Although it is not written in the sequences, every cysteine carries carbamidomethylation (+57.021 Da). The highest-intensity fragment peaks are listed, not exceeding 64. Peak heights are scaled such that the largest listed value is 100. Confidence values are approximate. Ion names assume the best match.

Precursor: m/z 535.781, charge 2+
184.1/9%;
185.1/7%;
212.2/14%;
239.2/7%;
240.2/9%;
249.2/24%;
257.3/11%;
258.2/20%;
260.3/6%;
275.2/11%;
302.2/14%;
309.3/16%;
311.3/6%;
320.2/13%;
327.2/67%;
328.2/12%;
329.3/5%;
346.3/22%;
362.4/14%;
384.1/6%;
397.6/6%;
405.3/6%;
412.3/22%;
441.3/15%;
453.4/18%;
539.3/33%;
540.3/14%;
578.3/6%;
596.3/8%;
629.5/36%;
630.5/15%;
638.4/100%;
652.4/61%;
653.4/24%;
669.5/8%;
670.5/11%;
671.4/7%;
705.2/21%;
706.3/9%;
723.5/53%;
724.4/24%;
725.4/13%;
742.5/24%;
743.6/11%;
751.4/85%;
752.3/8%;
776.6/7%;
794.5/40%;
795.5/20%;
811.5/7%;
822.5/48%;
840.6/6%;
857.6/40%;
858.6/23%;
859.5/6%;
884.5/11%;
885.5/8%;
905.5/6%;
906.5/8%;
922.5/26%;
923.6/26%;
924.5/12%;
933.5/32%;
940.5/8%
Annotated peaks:
249.2 → b2
260.3 → y2
302.2 → b3-H2O
320.2 → b3
405.3 → a4
578.3 → b5-H2O
596.3 → b5
638.4 → y5
751.4 → y6
752.3 → y6+i
811.5 → b7
822.5 → y7
905.5 → y8-H2O
923.6 → y8
Assignment: M[Oxidation]TALYSQIK [98%]
Matched intensity: 28%
Backbone bonds with an ion: 6 of 8
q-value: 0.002
Measured neutral mass: 1069.547 Da
Order taken from the database: S6-Q7, I8-K9

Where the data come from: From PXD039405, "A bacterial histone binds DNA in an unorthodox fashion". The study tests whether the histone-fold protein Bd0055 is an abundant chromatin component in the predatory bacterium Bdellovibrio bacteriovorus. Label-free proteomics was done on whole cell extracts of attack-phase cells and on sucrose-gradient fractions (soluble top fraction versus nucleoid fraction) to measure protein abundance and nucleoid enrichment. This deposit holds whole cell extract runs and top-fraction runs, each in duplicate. Conditions of this sample: organism: Bdellovibrio bacteriovorus; material: cells; extract: sucrose gradient top fraction (soluble cytosolic proteins); method: LTQ Orbitrap Velos, CID, 120 min stepped gradient. The protein sample was treated with trypsin for digestion. Fragmentation technique: CID. Low-resolution MS/MS; allow 0.5 m/z on fragment masses.